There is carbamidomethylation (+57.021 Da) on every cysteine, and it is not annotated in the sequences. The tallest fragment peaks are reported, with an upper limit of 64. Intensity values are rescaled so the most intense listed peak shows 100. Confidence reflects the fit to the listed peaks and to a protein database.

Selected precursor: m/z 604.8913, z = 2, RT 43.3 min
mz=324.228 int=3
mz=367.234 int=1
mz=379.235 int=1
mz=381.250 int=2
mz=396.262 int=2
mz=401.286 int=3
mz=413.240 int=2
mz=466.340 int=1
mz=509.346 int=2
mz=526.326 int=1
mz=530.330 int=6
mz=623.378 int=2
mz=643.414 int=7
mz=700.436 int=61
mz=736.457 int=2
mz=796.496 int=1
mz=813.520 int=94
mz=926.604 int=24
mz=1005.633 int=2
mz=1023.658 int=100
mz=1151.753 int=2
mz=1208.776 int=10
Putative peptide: GKPILGLEIIR
Match confidence: 0.99
Theoretical neutral mass: 1207.7652 Da
Bond coverage: 8 of 10
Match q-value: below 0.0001
Protein: DUF2147 domain-containing protein (D1631_06540, A0A3M7L9J9)
Protein positions: 74-84
Organism: Chryseobacterium nematophagum
Precursor neutral mass: 1207.768 Da
Residues the ladder does not order: I9-R11
Assignments: y9+ (1023.658), y7+ (813.520), y6+ (700.436), y8+ (926.604), precursor+ (1208.776), y5+ (643.414), y4+ (530.330), internal PIL (324.228), y3+ (401.286), b5+ (509.346), internal PILG (381.250), internal PILGLE (623.378), internal LGLE (413.240), b4+ (396.262), y10+ (1151.753), y7-NH3+ (796.496), b4-NH3+ (379.235)

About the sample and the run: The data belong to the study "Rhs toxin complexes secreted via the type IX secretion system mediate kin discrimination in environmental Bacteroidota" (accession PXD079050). The sample is from Chryseobacterium nematophagum. enzyme=trypsin. Acquisition instrument: timsTOF HT.